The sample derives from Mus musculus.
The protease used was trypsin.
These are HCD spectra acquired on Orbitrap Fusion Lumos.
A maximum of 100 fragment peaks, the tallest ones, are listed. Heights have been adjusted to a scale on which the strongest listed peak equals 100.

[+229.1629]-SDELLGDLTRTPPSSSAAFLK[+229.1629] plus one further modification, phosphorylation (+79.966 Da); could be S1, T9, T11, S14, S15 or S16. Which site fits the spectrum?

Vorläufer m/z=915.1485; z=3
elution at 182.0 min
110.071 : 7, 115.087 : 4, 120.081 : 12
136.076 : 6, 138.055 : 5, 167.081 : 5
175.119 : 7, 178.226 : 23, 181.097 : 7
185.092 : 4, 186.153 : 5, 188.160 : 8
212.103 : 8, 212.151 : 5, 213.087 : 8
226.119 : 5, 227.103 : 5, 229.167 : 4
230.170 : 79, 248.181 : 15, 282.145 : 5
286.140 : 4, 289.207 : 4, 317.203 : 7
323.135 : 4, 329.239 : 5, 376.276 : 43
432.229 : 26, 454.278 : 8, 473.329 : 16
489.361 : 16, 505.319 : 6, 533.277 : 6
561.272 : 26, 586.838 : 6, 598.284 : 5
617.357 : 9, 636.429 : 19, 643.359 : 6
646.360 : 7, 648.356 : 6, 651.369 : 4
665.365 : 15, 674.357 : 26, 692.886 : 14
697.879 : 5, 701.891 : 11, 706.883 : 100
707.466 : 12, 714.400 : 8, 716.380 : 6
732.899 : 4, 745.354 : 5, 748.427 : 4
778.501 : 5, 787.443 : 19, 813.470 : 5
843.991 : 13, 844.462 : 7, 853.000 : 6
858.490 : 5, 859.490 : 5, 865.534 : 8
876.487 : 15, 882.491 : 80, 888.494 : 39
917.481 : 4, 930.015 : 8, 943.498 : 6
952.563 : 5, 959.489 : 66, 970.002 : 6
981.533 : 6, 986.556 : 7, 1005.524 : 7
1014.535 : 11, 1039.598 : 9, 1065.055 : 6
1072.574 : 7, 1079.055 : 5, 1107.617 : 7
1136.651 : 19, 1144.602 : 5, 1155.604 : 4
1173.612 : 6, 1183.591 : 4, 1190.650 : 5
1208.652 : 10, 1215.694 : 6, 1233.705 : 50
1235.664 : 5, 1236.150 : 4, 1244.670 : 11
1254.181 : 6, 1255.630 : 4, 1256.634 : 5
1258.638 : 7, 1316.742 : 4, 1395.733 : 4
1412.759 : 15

Supporting ion data: b10^2+ at 665.365 and b9 at 1173.612. Fit: T11, not T9. Ion evidence (y8 at 1039.598, y9 at 1136.651 and y10 at 1233.705) fits T11, not S14. y8 at 1039.598, y9 at 1136.651 and y10 at 1233.705: consistent with T11, not with S15. The site turns out to be T11: [+229.1629]-SDELLGDLTRT[+79.9663]PPSSSAAFLK[+229.1629].

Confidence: firm
Assignments: b11-H3PO4^2+ = 706.883 | p-H3PO4^3+ = 882.491 | tag ion = 230.170 | b7 = 959.489 | y10 = 1233.705 | y1 = 376.276 | b3 = 561.272 | b2 = 432.229 | b4 = 674.357 | b5 = 787.443 | y3 = 636.429 | y9 = 1136.651 | y2 = 489.361 | b11-H3PO4 = 1412.759 | b10^2+ = 665.365 | y14-H3PO4^2+ = 843.991 | y4 = 707.466 | imm. F = 120.081 | y8 = 1039.598 | y10^2+ = 617.357 | y6 = 865.534 | y16-H3PO4^2+ = 930.015 | y17-H3PO4^2+ = 986.556 | b8 = 1072.574 | b1 = 317.203 | a4 = 646.360 | b6 = 844.462 | y19-H3PO4^2+ = 1107.617 | b18-H3PO4^2+ = 1005.524 | b17-H3PO4^2+ = 970.002 | b9 = 1173.612 | y10-H2O = 1215.694 | a3 = 533.277 | y5 = 778.501 | internal PPS = 282.145 | b19-H3PO4^2+ = 1079.055 | internal PS-H2O = 167.081 | y7 = 952.563 | internal PS = 185.092 | internal LGD = 286.140 | b9-H2O = 1155.604 | y11-H3PO4 = 1316.742 | a1 = 289.207